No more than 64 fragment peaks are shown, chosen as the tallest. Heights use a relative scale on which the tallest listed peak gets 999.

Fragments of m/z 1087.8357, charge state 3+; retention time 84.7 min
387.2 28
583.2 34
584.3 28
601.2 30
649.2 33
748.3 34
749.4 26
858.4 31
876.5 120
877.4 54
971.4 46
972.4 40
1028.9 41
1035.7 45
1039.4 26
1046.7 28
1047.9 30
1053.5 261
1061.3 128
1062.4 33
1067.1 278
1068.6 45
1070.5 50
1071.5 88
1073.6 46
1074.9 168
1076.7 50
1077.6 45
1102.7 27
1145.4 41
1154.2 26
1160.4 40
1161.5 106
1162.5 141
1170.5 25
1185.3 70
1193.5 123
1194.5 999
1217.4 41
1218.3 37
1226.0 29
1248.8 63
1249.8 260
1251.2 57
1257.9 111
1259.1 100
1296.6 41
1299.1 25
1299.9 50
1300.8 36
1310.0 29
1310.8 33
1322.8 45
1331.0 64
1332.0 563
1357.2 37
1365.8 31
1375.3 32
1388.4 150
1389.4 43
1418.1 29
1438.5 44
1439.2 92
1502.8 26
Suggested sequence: C(cam)PETLFQPSFIGMESAGIH(cam)ETTYNSIM(ox)K (very low, 20%); else C(cam)PETLFQPSFIGMESAGIHETTYNSIM(ox)K(cam) (very low, 5%)
Positional isomers that this scan does not fully resolve.
Observed mass: 3260.485 Da
Peak labels under the best match:
387.2 28 b3
583.2 34 b5-H2O
584.3 28 ?
601.2 30 b5
649.2 33 ?
748.3 34 b6
749.4 26 ?
858.4 31 b7-H2O
876.5 120 b7
877.4 54 ?
971.4 46 y17++
972.4 40 ?
1028.9 41 ?
1035.7 45 ?
1039.4 26 ?
1046.7 28 ?
1047.9 30 ?
1053.5 261 ?
1061.3 128 ?
1062.4 33 ?
1067.1 278 ?
1068.6 45 ?
1070.5 50 ?
1071.5 88 b19-H2O++
1073.6 46 ?
1074.9 168 ?
1076.7 50 ?
1077.6 45 ?
1102.7 27 y9
1145.4 41 ?
1154.2 26 ?
1160.4 40 ?
1161.5 106 ?
1162.5 141 ?
1170.5 25 ?
1185.3 70 ?
1193.5 123 y21++
1194.5 999 ?
1217.4 41 ?
1218.3 37 ?
1226.0 29 ?
1248.8 63 ?
1249.8 260 ?
1251.2 57 ?
1257.9 111 y22++
1259.1 100 ?
1296.6 41 y10
1299.1 25 ?
1299.9 50 ?
1300.8 36 ?
1310.0 29 ?
1310.8 33 ?
1322.8 45 ?
1331.0 64 ?
1332.0 563 ?
1357.2 37 ?
1365.8 31 ?
1375.3 32 ?
1388.4 150 ?
1389.4 43 ?
1418.1 29 ?
1438.5 44 ?
1439.2 92 ?
1502.8 26 y26++

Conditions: Species: Mus musculus. The sample: strain: C57BL/6J; material: soleus muscle; treatment: hindlimb unloading. The digesting enzyme was trypsin. These spectra were measured on LTQ Orbitrap Elite. Low-resolution MS/MS; allow 0.5 m/z on fragment masses.